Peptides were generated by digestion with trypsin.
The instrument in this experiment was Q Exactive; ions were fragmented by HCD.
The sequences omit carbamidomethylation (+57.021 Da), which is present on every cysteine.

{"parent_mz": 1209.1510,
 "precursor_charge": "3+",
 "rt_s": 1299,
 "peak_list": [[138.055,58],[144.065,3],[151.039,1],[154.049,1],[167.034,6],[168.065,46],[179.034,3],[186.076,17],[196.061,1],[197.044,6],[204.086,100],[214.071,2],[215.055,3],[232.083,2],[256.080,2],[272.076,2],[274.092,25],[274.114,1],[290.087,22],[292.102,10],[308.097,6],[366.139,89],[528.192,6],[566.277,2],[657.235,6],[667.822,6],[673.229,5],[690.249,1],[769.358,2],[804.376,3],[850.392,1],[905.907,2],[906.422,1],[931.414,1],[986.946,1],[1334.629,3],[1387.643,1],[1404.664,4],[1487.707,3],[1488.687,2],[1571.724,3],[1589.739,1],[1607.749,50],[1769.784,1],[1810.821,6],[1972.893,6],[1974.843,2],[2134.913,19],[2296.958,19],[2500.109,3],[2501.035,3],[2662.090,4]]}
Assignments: no assignments
Hits: not identified